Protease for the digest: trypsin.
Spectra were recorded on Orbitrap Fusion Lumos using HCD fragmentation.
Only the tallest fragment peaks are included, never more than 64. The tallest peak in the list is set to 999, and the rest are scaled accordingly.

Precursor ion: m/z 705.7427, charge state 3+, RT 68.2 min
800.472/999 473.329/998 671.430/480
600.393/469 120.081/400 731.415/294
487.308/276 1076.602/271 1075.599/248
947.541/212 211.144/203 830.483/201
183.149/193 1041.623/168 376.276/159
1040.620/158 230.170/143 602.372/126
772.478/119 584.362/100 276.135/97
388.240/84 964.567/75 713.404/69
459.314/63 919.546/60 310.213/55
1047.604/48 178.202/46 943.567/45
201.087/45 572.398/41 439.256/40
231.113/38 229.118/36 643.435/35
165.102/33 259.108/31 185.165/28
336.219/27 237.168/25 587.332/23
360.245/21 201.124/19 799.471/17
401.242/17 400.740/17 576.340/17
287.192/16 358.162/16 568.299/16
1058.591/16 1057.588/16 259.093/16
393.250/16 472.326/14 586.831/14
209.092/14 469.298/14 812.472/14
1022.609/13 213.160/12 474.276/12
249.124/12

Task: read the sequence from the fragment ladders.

Precursor m/z = 705.7427, charge = 3+, neutral mass = 2114.206 Da.

With water plus a proton (19.018) as the starting point, the y ladder from the C-terminus reads:
y1 376.276: +357.258 = K(+229.16)
y2 473.329: +97.053 = P
y3 602.372: +129.043 = E
y4 731.415: +129.043 = E
y5 830.483: +99.068 = V
y6 943.567: +113.084 = L/I
y7 1040.620: +97.053 = P
What is left from the last y ion to MH+: 1074.59 = a stretch of undetermined residues

From the N-terminus, the b series, with one proton (1.007) as its origin:
b1 287.192: +286.185 = G with the terminal +229.16
b2 388.240: +101.048 = T
b3 487.308: +99.068 = V
b4 600.393: +113.085 = L/I
b5 671.430: +71.037 = A
b6 800.472: +129.042 = E
b7 947.541: +147.069 = F
b8 1075.599: +128.058 = Q

The matching peptide is [TMT6plex]-GTVLAEFQPLVEEPK[TMT6plex]; 2114.203 Da is its calculated mass. The masses do not tell L from I, so that choice is not read from the ladders.

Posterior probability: 99%
Identified fragments:
376.276  y1
473.329  y2
237.168  y2++
602.372  y3
731.415  y4
830.483  y5
943.567  y6
1040.620  y7
287.192  b1
388.240  b2
487.308  b3
600.393  b4
671.430  b5
800.472  b6
947.541  b7
1075.599  b8
584.362  y3-H2O
713.404  y4-H2O
812.472  y5-H2O
1022.609  y7-H2O
469.298  b3-H2O
1057.588  b8-H2O
360.245  a2
459.314  a3
572.398  a4
643.435  a5
772.478  a6
919.546  a7
1047.604  a8
183.149  int. PL-CO
185.165  int. VL-CO
201.087  int. AE
201.124  int. TV
211.144  int. PL
213.160  int. VL
229.118  int. VE
259.093  int. EE
276.135  int. FQ
310.213  int. PLV
358.162  int. VEE
439.256  int. PLVE
568.299  int. PLVEE
120.081  imm. F
230.170  whole tag
1041.623  y7 isotope
1058.591  b8-H2O isotope
1076.602  b8 isotope